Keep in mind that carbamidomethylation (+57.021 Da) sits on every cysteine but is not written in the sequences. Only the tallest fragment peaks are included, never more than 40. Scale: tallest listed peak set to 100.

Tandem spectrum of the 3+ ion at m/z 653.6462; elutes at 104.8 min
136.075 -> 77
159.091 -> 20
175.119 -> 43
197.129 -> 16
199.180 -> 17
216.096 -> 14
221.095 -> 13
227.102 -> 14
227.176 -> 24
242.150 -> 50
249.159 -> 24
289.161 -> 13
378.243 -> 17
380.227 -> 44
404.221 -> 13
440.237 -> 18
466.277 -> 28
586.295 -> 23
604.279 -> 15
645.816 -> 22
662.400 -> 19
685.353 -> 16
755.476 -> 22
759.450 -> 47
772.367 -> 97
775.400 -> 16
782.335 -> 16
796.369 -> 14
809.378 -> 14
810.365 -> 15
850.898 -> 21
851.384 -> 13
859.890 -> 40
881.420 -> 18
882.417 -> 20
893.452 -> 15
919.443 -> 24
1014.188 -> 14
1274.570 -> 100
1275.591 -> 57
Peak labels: 175.119 -> y1+; 289.161 -> y3+; 586.295 -> y6+; 772.367 -> y7+; 919.443 -> y8+; 1274.570 -> y11+; 242.150 -> b2+; 685.353 -> b6+; 159.091 -> Imm-W
First choice: IQEGKEPEEFWN[Ammonia-loss]SLGGR (40%)
Precursor neutral mass: 1957.917 Da

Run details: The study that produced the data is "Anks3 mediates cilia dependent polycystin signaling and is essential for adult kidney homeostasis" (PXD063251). Taxon: Mus musculus. Proteins were cut into peptides with trypsin. Mass spectrometer used: Q Exactive Plus.